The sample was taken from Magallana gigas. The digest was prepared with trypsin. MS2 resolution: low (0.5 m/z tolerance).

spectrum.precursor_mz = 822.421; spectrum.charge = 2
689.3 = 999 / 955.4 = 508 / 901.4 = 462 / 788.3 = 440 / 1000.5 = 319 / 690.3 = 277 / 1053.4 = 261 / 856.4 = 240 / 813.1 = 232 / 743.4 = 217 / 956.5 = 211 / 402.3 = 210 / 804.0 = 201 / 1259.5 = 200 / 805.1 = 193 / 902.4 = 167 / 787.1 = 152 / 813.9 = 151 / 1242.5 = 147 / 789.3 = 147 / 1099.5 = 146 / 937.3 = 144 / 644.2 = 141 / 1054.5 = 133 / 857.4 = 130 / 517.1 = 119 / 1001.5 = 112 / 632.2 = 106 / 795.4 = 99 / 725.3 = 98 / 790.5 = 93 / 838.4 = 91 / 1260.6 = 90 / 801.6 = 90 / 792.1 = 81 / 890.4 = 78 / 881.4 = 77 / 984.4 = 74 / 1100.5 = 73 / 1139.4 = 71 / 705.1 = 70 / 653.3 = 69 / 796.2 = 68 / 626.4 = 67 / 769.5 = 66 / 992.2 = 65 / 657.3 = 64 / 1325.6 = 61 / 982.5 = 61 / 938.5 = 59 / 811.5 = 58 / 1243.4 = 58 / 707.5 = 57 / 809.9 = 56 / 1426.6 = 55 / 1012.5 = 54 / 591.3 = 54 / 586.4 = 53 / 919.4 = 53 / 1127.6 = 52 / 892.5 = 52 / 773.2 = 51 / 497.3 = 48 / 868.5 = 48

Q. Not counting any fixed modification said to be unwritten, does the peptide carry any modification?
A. Yes. What should be reported: carbamidomethylation on C5.

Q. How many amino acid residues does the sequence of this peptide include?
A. A total of 16 residues.

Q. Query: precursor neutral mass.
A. Take the m/z, subtract 1.00728, multiply what remains by 2, and you get 1642.827 Da.

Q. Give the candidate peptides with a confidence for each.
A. SPSLC[Carbamidomethyl]VVLVGDDPASK (very high, 99%)

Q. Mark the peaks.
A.
402.3 y4
632.2 y6 +DD
689.3 y7 +G
788.3 y8 +V
901.4 y9 +L
1000.5 y10 +V
1099.5 y11 +V
1259.5 y12 +C[Carbamidomethyl]
644.2 b6
743.4 b7 +V
856.4 b8 +L
955.4 b9 +V
1012.5 b10 +G
1127.6 b11 +D
1242.5 b12 +D
982.5 y10-18
626.4 b6-18
725.3 b7-18
838.4 b8-18
984.4 a10
517.1 y5 or a5
690.3 y7 iso1
789.3 y8 iso1
857.4 b8 iso1
902.4 y9 iso1
956.5 b9 iso1
1001.5 y10 iso1
1100.5 y11 iso1
1243.4 b12 iso1
1260.6 y12 iso1

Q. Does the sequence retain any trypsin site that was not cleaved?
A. No site was missed.

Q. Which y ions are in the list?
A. y4, y6, y7, y8, y9, y10, y11 and y12.

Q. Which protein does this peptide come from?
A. methenyltetrahydrofolate cyclohydrolase (CGI_10022553, K1QNC8), residues 644 to 659 (shared; other genes: 1).

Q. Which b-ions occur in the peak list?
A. b6, b7, b8, b9, b10, b11 and b12.